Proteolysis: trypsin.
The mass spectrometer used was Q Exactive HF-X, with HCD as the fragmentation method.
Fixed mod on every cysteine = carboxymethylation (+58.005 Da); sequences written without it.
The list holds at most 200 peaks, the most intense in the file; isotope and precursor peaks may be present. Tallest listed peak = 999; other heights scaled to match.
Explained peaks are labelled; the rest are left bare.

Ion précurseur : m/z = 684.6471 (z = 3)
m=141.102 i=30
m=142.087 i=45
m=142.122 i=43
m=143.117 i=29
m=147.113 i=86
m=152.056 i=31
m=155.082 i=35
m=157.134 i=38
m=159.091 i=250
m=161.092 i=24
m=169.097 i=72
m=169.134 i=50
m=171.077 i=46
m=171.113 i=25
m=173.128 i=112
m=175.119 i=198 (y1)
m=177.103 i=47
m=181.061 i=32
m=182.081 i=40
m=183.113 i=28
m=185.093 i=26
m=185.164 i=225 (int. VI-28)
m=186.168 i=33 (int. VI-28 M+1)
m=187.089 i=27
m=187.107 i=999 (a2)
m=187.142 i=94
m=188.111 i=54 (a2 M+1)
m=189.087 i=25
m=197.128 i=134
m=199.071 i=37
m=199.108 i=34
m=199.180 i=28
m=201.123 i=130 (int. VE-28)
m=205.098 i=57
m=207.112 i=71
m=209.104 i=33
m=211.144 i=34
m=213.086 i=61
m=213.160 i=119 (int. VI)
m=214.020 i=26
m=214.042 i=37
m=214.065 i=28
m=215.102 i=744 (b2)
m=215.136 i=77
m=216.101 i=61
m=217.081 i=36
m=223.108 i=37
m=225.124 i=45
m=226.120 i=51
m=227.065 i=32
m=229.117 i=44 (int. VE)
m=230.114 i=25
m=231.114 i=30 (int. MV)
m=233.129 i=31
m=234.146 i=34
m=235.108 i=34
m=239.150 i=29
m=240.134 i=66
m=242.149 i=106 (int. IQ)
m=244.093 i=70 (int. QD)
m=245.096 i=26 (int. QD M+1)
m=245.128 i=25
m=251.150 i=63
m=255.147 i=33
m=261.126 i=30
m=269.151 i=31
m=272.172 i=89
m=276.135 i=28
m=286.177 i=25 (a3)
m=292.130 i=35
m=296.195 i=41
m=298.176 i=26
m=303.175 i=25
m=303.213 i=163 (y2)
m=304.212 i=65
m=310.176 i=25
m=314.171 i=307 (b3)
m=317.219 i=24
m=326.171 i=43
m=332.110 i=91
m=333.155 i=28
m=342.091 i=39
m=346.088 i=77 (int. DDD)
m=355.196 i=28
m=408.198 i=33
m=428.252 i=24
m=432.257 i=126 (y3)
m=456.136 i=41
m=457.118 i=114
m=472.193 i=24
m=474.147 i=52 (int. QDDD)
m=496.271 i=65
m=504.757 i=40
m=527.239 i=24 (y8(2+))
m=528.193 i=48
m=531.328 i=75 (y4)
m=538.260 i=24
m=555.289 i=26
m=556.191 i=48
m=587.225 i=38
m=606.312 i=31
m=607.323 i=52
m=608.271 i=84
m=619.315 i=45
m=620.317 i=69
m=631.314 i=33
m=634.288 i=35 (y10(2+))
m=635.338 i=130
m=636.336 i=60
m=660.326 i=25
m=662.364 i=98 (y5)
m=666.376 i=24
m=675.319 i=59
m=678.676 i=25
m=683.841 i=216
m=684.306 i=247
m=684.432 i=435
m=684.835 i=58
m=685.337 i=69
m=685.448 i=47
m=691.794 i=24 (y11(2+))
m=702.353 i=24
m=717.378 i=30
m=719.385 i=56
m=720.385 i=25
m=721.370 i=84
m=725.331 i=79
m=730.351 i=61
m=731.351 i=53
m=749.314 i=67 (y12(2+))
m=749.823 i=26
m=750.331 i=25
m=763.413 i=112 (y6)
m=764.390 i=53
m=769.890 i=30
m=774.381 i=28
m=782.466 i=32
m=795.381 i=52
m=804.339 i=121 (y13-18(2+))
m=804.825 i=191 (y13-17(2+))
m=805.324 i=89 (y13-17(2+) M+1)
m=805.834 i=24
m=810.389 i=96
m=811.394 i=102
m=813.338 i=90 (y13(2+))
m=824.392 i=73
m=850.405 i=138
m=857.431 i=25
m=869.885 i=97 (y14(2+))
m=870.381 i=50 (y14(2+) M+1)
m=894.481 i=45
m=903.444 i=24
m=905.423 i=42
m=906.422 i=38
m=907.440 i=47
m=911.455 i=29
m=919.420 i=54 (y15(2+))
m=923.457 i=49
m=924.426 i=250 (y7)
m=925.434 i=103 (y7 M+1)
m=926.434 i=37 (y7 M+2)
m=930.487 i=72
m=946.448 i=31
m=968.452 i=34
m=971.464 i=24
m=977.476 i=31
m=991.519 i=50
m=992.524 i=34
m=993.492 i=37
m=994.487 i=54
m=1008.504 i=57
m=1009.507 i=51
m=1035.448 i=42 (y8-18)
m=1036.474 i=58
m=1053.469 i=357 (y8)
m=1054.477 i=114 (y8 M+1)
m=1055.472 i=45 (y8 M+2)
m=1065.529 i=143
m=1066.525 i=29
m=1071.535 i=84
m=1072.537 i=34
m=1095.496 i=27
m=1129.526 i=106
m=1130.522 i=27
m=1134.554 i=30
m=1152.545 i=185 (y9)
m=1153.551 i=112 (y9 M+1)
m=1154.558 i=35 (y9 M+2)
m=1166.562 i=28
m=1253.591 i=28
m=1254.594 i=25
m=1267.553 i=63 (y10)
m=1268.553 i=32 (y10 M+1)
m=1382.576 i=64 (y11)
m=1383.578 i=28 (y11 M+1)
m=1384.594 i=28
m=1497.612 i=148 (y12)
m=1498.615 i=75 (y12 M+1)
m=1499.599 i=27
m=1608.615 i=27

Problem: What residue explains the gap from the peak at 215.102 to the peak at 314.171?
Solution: For a gap of 99.069, the match is valine (V), with residue mass 99.068.

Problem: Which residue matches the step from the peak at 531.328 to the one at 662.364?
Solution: Taking the difference yields 131.036, in agreement with methionine (M), residue mass 131.040.

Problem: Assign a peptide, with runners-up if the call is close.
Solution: {"DVVIQDDDVECTMVEKR": "99%"}

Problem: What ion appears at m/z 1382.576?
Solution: m/z 1382.576 is due to y11, that is, the last 11 residues (DDVECTMVEKR), charge 1+.